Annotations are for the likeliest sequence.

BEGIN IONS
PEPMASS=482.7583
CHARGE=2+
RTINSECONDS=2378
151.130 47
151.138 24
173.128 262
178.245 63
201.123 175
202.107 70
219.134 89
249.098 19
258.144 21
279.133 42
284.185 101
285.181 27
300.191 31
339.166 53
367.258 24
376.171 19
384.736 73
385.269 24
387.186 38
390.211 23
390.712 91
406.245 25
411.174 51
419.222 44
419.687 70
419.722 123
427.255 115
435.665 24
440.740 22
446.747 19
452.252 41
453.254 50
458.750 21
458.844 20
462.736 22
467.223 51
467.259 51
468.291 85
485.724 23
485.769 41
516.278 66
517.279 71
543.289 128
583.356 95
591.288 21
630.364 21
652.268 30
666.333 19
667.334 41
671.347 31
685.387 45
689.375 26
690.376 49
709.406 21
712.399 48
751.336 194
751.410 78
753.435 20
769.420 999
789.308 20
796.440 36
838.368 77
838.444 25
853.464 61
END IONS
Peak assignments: [(219.134, "y2"), (853.464, "y8"), (249.098, "b2"), (201.123, "y2-H2O")]
Top candidate: [-17.0265]-QHLAALESL
Reliability: possible, 50%
Precursor neutral mass: 963.502 Da

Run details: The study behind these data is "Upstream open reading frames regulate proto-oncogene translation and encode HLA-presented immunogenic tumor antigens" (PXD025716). Sample organism: Homo sapiens. Experimental condition: material: CD34-enriched hematopoietic progenitor cells from mobilized blood; clinical group: benign (no hematological malignancy); extract: HLA class I peptides (W6/32 immunoaffinity); method: nano-LC-MS/MS, Orbitrap Fusion Lumos, CID, positive. No protease was added before measurement. Note that fragmentation was by CID.